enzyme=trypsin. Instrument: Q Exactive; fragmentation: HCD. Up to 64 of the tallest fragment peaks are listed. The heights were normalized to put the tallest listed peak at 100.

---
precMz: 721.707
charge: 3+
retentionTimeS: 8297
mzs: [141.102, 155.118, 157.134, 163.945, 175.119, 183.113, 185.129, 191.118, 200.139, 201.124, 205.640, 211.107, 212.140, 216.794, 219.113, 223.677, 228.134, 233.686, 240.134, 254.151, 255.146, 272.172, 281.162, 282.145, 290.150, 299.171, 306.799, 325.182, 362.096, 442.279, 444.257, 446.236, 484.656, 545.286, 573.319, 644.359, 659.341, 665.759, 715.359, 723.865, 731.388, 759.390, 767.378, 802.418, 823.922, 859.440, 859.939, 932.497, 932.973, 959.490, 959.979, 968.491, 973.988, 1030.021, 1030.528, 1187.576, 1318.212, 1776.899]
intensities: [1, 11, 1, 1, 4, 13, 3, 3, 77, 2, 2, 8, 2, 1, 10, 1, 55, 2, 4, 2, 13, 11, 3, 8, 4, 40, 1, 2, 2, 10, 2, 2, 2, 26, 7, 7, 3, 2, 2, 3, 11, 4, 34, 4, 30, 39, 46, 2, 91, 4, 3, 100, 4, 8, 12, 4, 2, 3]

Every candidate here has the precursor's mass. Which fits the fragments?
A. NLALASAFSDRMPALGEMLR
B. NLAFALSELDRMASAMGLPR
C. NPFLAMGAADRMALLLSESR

Choose B, NLAFALSELDRMASAMGLPR. In terms of matched b and y ions, the counts are 5 for A, 18 for B and 1 for C.

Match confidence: firm, 99%
Assignments: internal LA-CO (157.134); y1 (175.119); internal LS-H2O (183.113); internal LA (185.129); internal AF-CO (191.118); a2 (200.139); internal LS (201.124); b2-NH3 (211.107); internal AF (219.113); b2 (228.134); y2-NH3 (255.146); y2 (272.172); b3-H2O (281.162); b3-NH3 (282.145); internal AFA (290.150); b3 (299.171); y4 (442.279); b4 (446.236); y10++ (545.286); y5 (573.319); y6 (644.359); y12++ (659.341); y13++ (723.865); y7 (731.388); y14++ (767.378); y8 (802.418); y15++ (823.922); y16++ (859.440); y16++ iso1 (859.939); y17++ (932.973); y18-H2O++ (959.490); y18-NH3++ (959.979); y18++ (968.491)